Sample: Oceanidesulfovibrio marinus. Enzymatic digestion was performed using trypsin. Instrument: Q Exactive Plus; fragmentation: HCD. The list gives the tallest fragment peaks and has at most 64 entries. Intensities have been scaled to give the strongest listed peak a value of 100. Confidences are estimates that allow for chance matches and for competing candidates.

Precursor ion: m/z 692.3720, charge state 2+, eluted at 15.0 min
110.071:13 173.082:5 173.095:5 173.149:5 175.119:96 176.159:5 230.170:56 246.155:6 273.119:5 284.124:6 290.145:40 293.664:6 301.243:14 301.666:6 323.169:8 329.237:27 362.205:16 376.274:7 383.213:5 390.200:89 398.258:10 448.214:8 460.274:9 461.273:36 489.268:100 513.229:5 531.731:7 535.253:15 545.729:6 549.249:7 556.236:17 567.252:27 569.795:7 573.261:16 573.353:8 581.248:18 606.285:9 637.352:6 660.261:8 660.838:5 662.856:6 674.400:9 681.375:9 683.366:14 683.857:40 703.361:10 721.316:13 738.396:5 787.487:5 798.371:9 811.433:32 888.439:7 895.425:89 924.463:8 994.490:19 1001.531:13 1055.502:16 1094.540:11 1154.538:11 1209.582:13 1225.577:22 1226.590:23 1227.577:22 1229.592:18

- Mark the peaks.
  Imm-H	110.071
y1	175.119
whole tag	230.170
y2	246.155
a1	301.243
b1	329.237
y3	383.213
b2	460.274
b8²⁺	569.795
y6	681.375
p-H2O²⁺	683.366
p-NH3²⁺	683.857
b4	703.361
b6	888.439
y8	924.463
b7	1001.531
y9	1055.502

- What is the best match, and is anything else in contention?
  [TMT6plex]-VMNEQGLHAR
Est. probability: 0.99
Alternative assignments: n/a

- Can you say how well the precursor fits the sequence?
  Theoretical m/z = 692.3719, thus error = +0.2 ppm.

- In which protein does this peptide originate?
  HPr family phosphocarrier protein (DQK91_00150, A0A6P1ZLJ2), residues 25 to 34.